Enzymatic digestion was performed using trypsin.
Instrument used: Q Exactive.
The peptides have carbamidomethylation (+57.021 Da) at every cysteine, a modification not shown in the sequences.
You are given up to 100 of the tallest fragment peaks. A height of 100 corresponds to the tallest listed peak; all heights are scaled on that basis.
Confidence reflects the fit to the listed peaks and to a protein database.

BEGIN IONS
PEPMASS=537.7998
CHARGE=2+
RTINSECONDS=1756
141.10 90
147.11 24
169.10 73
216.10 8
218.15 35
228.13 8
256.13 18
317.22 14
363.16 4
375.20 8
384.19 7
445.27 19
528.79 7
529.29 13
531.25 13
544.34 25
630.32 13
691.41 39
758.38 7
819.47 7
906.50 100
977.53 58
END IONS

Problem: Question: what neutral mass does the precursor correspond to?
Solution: From (m/z − 1.00728) × 2 we get 1073.585 Da.

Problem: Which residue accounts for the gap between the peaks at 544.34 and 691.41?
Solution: A gap of 147.07 fits phenylalanine (F), residue mass 147.07.

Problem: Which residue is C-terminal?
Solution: K, that is, lysine.

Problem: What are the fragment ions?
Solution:
- y1+, 147.11
- y2+, 218.15
- y3+, 317.22
- y4+, 445.27
- y5+, 544.34
- y6+, 691.41
- y7+, 819.47
- y8+, 906.50
- y9+, 977.53
- b2+, 169.10
- b3+, 256.13
- b4+, 384.19
- b5+, 531.25
- b6+, 630.32
- b7+, 758.38
- a2+, 141.10
- a3+, 228.13
- precursor-H2O++, 528.79
- int SQ, 216.10
- int SQF, 363.16
- int QFV, 375.20

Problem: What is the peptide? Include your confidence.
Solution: PASQFVQVAK - very high, 99%

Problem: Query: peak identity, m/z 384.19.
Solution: Identity of m/z 384.19: b4+ - the first 4 residues (PASQ), charge 1+.